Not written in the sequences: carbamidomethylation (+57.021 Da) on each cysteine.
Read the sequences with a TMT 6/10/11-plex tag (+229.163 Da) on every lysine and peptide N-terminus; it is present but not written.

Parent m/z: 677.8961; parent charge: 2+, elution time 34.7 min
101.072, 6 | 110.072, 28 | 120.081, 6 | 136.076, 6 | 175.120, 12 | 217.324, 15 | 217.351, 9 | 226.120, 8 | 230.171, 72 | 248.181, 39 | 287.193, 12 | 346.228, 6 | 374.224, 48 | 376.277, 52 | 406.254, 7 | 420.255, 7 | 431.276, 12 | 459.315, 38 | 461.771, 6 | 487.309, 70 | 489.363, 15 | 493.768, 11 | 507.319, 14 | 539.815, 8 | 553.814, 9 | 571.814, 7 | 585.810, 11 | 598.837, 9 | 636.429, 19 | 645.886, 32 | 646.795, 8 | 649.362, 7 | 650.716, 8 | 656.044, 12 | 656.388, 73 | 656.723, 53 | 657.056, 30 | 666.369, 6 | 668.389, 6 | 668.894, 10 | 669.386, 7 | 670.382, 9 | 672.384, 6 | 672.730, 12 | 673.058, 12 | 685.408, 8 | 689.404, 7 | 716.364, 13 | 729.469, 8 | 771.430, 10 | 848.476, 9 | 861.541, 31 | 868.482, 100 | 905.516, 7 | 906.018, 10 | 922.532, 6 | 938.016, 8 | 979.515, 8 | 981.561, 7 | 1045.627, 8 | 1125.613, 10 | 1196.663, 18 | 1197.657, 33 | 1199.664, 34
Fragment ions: y1 +K at 376.277, y2 +M at 507.319, y3 +Y at 670.382, y4 +T at 771.430, y5 +P at 868.482, y6 +I at 981.561, b1 +G at 287.193, b2 +S at 374.224, b3 +I at 487.309, b5 +PT at 685.408, b6 +Y at 848.476, b7 +M at 979.515, a2 at 346.228, a3 at 459.315, precursor-18^2+ at 668.894, precursor-17^2+ at 669.386, imm Y at 136.076, intact tag at 230.171
Interpretation: GSIPTYMK (secure, 99%)
Modifications: only the fixed ones | Formula: C56[13C]8H105N11[15N]2O16S | Monoisotopic mass: 1353.7732 Da | Precursor mass error: +3.3 ppm | From protein: non-specific serine/threonine protein kinase (Stk38l, A0ABK0LVI7) | Position in protein: 462-469 | Species: Rattus norvegicus

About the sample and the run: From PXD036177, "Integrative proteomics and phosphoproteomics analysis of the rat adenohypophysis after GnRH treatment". Sample from Rattus norvegicus. Sample conditions: material: adenohypophysis; multiplexed conditions: negative control and GnRH (gonadorelin) treated. The sample was digested using trypsin. Fragmentation: HCD; instrument: Q Exactive HF.